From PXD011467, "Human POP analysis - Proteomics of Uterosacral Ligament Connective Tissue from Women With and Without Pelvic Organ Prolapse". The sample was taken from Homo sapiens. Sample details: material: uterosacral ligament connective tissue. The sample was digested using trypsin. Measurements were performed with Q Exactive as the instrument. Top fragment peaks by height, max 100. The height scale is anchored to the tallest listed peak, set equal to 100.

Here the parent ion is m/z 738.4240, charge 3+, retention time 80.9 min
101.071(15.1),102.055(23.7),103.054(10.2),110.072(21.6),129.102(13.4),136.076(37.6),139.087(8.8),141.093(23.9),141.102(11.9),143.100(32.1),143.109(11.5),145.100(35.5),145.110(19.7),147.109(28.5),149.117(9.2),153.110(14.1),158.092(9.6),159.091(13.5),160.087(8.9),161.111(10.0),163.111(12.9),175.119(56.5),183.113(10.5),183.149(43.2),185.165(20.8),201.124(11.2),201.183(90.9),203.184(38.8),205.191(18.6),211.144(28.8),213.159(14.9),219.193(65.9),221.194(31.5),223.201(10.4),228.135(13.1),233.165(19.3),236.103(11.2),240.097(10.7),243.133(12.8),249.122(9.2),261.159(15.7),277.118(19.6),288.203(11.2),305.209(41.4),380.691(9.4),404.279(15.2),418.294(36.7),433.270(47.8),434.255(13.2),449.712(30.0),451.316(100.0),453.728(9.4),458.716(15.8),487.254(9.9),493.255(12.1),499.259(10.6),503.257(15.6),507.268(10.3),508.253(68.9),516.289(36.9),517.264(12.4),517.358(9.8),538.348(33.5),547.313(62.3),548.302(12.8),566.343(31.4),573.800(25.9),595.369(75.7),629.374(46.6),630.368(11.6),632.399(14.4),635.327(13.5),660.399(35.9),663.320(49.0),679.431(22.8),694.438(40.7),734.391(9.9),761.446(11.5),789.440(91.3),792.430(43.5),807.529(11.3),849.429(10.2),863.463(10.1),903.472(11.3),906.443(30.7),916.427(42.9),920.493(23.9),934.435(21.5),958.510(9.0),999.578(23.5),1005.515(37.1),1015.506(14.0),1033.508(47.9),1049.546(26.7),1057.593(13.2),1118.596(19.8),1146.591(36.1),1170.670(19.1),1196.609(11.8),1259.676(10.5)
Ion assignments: 102.06 Imm-E, 305.21 tag ion, 434.26 b1, 451.32 y1, 538.35 y2, 548.30 b2, 595.37 y3, 635.33 a3, 663.32 b3, 694.44 y4, 807.53 y5, 906.44 a6, 916.43 b6-H2O, 934.44 b6, 1005.52 a7, 1015.51 b7-H2O, 1033.51 b7, 1118.60 a8, 1146.59 b8, 1259.68 b9
Shortlist:
#1 (+304.21)-ENDPSSVLLFLVGSK(+304.21) (99%)
Bonds covered: 12 of 14; Source protein: Ras-related protein Rab-34 (RAB34, Q9BZG1); Protein positions: 153-167; Species: Homo sapiens; Measured neutral mass: 2212.250 Da; Order not shown by the fragments: P4-S6